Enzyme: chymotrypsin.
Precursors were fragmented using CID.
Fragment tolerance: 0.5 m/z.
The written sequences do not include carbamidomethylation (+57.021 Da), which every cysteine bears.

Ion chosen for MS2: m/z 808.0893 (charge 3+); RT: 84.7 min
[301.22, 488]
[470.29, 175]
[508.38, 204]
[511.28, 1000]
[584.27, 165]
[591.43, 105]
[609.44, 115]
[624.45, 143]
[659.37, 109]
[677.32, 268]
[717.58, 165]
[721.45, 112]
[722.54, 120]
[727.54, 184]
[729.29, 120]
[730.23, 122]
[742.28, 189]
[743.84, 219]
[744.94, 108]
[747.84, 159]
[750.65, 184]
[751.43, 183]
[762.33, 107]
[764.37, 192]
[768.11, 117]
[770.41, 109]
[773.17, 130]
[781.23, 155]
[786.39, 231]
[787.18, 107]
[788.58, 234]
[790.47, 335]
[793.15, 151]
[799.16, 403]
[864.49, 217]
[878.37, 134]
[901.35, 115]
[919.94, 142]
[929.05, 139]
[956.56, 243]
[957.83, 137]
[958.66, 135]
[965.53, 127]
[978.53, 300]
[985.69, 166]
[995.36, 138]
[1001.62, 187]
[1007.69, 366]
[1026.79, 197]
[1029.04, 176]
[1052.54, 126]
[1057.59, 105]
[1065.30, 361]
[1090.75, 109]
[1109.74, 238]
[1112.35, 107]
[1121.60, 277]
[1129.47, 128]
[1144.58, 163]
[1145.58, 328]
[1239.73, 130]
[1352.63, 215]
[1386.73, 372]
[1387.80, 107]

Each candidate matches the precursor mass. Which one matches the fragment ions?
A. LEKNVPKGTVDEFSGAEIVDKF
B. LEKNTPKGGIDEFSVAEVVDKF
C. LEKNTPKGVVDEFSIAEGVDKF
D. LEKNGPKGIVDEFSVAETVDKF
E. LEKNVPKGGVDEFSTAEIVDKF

LEKNVPKGTVDEFSGAEIVDKF, listed as A.

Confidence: firm, 99%
Fragment annotation:
- 508.38: y4
- 750.65: y6
- 878.37: y8
- 965.53: y9
- 919.94: y17++
- 1026.79: y19++
- 1090.75: y20++
- 727.54: y20+++
- 584.27: b5
- 591.43: b11++
- 729.29: b13++
- 773.17: b14++
- 901.35: b17++
- 1007.69: b19++
- 1065.30: b20++
- 1129.47: b21++